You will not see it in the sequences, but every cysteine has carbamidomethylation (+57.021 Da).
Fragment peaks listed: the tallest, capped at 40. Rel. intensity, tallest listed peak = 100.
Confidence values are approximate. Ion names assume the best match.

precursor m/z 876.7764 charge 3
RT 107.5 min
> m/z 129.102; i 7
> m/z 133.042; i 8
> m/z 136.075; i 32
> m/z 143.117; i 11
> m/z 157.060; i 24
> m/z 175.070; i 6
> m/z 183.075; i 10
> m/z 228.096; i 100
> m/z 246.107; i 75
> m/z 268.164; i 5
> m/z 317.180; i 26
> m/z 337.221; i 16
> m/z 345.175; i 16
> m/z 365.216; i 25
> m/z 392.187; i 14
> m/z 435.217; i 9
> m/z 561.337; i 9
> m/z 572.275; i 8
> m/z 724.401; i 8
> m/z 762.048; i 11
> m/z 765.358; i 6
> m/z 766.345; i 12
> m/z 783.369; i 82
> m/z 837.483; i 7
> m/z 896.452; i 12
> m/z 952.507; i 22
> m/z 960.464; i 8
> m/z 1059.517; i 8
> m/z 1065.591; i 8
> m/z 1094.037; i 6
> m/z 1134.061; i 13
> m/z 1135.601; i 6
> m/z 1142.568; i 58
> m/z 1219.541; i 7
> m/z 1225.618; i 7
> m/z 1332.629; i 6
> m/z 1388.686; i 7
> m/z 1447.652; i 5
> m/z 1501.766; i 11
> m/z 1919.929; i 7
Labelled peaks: 435.217 y4; 572.275 y5; 783.369 y7; 392.187 y7++; 896.452 y8; 1059.517 y9; 1219.541 y10; 1332.629 y11; 1447.652 y12; 1919.929 y16; 960.464 y16++; 1094.037 y19++; 1142.568 y20++; 175.070 b2; 246.107 b3; 345.175 b4; 129.102 y1-H2O; 765.358 y7-H2O; 766.345 y7-NH3; 1134.061 y20-NH3++; 157.060 b2-H2O; 228.096 b3-H2O; 317.180 a4; 268.164 AVP internal; 365.216 AVPP internal; 561.337 PPGLPV internal; 133.042 imm(C(cam)); 136.075 imm(Y)
Sequences that fit:
1) SSAVPPGLPVYLDLCYIPNHSNSK (0.99)
Mods: only the fixed ones
Elemental formula: C118H182N30O36S
Theoretical neutral mass: 2627.3054 Da
Intensity explained: 83%
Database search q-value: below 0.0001
Protein match: Microtubule-associated protein 1B (MAP1B, P46821)
Position in protein: 2347-2370
Organism: Homo sapiens

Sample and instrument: The analysed material came from Homo sapiens. Sample conditions: strain: LN308 glioblastoma cell line; material: conditioned medium (secretome); medium: serum-free DMEM; extract: ethanol-precipitated proteins, tryptic digest. For digestion, trypsin was used. Mass spectrometer: Q Exactive. Fragmentation method: HCD.